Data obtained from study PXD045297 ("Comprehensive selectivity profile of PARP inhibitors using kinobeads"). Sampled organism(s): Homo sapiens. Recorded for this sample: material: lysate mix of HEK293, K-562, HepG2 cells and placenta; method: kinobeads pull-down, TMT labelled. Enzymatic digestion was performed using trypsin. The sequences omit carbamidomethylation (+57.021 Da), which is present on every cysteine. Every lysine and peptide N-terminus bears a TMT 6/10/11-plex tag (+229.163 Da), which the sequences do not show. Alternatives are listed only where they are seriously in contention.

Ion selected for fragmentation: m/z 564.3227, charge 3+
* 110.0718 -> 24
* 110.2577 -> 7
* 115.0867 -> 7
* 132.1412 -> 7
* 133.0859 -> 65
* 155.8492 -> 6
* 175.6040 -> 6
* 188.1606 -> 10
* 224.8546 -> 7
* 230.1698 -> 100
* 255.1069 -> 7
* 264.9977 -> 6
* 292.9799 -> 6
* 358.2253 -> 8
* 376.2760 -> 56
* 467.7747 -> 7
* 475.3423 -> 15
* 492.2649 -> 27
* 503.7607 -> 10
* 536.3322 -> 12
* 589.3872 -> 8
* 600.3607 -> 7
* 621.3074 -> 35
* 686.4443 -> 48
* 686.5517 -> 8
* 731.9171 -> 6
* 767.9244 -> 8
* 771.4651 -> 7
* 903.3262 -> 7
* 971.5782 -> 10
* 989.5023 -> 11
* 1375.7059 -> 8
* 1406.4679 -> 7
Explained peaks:
230.1698  tag ion
376.2760  y1
475.3423  y2
492.2649  b2
589.3872  y3
621.3074  b3
686.4443  y4
Top candidate: FDELRDPNVK
Probability: 0.99
Molecular formula: C70[13C]8H125N17[15N]2O22
Calculated monoisotopic mass: 1689.9456 Da
Intensity explained: 51%
Bond coverage: 6 of 9
Source protein: Glycogen synthase kinase-3 beta (GSK3B, P49841)
Position in protein: 340-349
Observed mass: 1689.946 Da
Peptide ends: one end was not made by the enzyme
Order not shown by the fragments: F1-D2, L4-D6